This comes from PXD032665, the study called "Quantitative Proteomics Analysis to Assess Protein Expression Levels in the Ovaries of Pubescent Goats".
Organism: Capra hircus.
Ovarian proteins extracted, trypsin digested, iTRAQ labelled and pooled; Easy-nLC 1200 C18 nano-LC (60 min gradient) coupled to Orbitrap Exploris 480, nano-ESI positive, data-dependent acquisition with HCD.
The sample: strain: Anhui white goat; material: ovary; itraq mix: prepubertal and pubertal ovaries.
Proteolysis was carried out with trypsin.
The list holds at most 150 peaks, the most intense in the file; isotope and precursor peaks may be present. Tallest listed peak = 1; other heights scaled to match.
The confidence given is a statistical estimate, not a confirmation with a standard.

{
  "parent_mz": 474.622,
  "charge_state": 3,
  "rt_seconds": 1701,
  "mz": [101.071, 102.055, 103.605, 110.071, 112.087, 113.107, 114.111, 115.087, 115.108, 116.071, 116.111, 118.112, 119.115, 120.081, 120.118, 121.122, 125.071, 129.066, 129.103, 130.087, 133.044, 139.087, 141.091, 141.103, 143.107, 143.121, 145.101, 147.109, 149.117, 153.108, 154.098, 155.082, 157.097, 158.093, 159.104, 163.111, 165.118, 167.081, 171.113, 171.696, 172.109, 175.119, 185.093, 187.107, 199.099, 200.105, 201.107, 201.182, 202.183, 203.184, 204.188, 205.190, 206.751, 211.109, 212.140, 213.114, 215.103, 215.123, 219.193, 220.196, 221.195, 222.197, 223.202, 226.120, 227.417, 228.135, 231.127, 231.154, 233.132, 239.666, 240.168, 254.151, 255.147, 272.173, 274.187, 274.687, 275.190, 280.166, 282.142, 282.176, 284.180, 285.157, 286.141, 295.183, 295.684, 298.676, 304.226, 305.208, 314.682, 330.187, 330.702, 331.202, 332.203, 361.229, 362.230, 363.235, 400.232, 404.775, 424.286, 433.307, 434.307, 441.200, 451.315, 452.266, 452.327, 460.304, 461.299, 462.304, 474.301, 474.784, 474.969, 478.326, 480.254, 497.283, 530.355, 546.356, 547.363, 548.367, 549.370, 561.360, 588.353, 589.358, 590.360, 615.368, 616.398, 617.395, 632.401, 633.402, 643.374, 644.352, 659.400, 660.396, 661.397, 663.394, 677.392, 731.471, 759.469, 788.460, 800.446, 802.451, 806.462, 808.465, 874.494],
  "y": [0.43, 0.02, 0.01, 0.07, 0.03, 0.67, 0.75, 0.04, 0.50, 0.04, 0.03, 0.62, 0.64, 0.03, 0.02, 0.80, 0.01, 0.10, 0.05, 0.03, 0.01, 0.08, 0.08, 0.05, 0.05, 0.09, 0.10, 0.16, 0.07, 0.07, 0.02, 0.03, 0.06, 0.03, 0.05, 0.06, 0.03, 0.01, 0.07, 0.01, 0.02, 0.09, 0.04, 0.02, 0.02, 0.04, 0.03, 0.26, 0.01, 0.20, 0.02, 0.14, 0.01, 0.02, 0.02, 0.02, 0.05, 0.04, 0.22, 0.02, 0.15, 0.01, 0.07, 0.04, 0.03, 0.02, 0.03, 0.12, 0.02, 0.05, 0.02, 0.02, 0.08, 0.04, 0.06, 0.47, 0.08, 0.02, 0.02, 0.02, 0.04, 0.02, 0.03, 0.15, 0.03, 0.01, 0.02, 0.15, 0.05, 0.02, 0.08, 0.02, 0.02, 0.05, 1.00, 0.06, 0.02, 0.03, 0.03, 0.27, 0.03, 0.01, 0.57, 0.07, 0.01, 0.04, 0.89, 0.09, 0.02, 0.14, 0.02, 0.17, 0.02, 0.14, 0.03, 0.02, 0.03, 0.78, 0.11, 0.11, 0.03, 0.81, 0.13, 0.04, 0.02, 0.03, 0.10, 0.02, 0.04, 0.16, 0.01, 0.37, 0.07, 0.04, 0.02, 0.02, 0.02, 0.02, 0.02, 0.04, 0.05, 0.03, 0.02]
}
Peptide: (+304.21)-GVQAVDPK(+304.21)
ID confidence: 0.99
Mods: an iTRAQ 8-plex tag on the N-terminus and an iTRAQ 8-plex tag on K8 | Elemental formula: C49[13C]14H108N16[15N]2O18 | Theoretical neutral mass: 1420.8499 Da | Matched intensity: 67% | Protein: Serine hydroxymethyltransferase (SHMT2, A0A452DPN1) | Residues: 293-300 | Organism: Capra hircus | Residues whose order the peaks leave open: none
Peak assignments: 451.32 is y1+, 548.37 is y2+, 274.69 is y2++, 663.39 is y3+, 362.23 is b1+, 461.30 is b2+, 589.36 is b3+, 660.40 is b4+, 759.47 is b5+, 874.49 is b6+, 530.36 is y2-H2O+, 643.37 is b4-NH3+, 433.31 is a2+, 561.36 is a3+, 632.40 is a4+, 731.47 is a5+, 171.11 is internal AV, 187.11 is internal VD-CO, 215.10 is internal VD, 101.07 is imm Q, 305.21 is intact tag, 113.11 is reporter ion, 114.11 is reporter ion, 115.11 is reporter ion, 116.11 is reporter ion, 118.11 is reporter ion, 119.12 is reporter ion, 120.12 is reporter ion, 121.12 is reporter ion, 275.19 is y2++ M+1, 363.24 is b1+ M+1, 434.31 is a2+ M+1, 462.30 is b2+ M+1, 549.37 is y2+ M+1, 590.36 is b3+ M+1, 633.40 is a4+ M+1, 661.40 is b4+ M+1